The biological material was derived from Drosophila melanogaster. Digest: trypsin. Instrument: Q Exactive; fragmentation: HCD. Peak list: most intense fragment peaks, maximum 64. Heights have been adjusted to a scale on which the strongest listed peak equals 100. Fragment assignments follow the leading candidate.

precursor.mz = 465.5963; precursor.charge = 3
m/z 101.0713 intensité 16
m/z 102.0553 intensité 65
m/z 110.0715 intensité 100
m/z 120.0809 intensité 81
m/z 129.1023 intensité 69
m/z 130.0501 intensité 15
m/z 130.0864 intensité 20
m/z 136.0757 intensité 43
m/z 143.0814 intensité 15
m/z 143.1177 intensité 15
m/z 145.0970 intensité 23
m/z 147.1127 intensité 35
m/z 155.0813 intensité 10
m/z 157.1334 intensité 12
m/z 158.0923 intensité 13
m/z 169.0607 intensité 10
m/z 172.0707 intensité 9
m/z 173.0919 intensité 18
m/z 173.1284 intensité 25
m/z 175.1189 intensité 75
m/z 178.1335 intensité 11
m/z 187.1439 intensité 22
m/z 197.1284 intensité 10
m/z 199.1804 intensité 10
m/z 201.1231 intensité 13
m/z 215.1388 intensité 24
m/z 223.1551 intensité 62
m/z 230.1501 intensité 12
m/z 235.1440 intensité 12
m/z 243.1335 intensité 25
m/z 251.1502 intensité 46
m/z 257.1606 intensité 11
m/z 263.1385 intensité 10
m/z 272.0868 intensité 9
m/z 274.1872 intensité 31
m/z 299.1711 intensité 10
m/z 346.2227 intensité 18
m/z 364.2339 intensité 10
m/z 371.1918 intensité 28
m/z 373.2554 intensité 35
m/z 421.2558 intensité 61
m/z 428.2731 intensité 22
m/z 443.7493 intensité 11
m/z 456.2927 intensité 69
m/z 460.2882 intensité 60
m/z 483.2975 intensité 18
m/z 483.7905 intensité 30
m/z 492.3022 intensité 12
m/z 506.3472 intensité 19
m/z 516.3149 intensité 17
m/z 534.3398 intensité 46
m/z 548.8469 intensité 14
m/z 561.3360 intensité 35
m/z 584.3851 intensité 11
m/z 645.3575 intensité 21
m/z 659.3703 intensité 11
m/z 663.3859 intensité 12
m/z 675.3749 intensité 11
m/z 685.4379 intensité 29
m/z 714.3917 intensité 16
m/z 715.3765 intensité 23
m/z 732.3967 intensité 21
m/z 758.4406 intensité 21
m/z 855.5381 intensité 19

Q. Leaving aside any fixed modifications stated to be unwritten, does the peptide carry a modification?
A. No reportable modification.

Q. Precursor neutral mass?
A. The expression (m/z − 1.00728) × 3 evaluates to 1393.767 Da.

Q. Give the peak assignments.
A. {"y1+": 175.12, "y2+": 274.19, "y3+": 373.26, "y4+": 460.29, "y5+": 561.34, "y6+": 675.37, "y7+": 732.40, "b2+": 251.15, "b3+": 364.23, "b4+": 421.26, "b5+": 534.34, "b6+": 663.39, "y1-NH3+": 158.09, "y2-NH3+": 257.16, "y7-H2O+": 714.39, "y7-NH3+": 715.38, "b3-H2O+": 346.22, "a2+": 223.16, "a5+": 506.35, "GN internal": 172.07, "LE-CO internal": 215.14, "LE internal": 243.13, "immonium E": 102.06, "immonium H": 110.07}

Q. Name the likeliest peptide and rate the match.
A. HILGLEGNTSVVR
Match confidence: firm, 99%
Not ruled out: none in contention

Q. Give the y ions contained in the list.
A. y1, y2, y3, y4, y5, y6 and y7.

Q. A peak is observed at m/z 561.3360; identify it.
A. m/z 561.3360: y5+, the last 5 residues (TSVVR), charge 1+.